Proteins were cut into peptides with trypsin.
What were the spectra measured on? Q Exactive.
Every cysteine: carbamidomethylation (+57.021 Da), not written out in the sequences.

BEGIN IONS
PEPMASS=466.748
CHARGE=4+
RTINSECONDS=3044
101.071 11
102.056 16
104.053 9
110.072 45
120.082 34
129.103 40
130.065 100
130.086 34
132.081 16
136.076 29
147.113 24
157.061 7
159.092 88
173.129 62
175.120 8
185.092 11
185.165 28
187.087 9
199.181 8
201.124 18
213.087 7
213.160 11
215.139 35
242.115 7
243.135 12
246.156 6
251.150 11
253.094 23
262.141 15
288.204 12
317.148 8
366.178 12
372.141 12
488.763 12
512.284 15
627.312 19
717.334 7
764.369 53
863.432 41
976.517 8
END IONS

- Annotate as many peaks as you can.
  102.06 = immonium E, 110.07 = immonium H, 129.10 = y1-H2O, 130.09 = y1-NH3, 147.11 = y1, 159.09 = immonium W, 173.13 = int. TV-CO, 185.17 = int. VI-CO, 201.12 = int. TV, 213.16 = int. VI, 215.14 = a2, 243.14 = b2, 251.15 = int. HL, 253.09 = int. HD, 262.14 = y2, 366.18 = int. DHL, 488.76 = y8++, 512.28 = y4, 627.31 = y5, 764.37 = y6, 863.43 = y7, 976.52 = y8

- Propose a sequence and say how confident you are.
  LETTGWTVIVHDHLDK [99%]

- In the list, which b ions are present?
  b2.